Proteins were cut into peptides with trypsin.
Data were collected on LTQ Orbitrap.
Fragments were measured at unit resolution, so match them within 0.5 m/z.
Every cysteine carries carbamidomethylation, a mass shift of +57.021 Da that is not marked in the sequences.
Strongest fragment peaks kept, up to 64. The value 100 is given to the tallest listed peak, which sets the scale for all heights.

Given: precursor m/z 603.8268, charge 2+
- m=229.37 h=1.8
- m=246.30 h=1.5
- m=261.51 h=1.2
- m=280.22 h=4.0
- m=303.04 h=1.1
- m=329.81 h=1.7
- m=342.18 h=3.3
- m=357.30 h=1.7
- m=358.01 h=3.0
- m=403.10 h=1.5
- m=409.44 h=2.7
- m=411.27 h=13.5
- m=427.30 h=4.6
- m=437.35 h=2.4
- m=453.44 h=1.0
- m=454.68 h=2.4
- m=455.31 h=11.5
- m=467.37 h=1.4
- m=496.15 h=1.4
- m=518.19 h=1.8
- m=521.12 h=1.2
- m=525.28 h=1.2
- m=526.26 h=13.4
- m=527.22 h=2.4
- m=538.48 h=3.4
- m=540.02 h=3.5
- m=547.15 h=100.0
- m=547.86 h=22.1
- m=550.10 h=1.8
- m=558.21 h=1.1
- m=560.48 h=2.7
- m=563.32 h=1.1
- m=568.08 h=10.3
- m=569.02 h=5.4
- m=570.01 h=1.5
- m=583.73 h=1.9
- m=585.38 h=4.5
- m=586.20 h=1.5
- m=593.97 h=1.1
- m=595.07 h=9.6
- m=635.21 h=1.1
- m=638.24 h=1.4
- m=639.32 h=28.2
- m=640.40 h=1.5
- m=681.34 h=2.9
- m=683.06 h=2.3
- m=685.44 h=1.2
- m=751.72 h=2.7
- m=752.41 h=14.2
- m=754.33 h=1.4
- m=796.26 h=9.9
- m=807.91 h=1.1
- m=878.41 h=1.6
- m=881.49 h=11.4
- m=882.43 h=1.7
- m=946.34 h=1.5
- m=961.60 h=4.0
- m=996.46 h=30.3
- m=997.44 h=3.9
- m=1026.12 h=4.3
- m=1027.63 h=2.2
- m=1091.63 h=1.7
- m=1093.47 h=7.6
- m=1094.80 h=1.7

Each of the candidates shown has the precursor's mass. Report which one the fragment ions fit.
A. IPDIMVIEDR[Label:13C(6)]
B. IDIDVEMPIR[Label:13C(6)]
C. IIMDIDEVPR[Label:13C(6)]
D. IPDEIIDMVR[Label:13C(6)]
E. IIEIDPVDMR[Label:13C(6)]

Option D, IPDEIIDMVR[Label:13C(6)].

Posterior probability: 99%
Fragment ions: 547.15 [y9++]; 996.46 [y8]; 639.32 [y5]; 752.41 [y6]; 411.27 [y3]; 526.26 [y4]; 455.31 [b4]; 881.49 [y7]; 568.08 [b5]; 796.26 [b7]; 595.07 [precursor-H2O++]; 1093.47 [y9]; 427.30 [a4]; 280.22 [y2]; 997.44 [y8 iso1]; 681.34 [b6]; 527.22 [y4 iso1]; 882.43 [y7 iso1]; 640.40 [y5 iso1]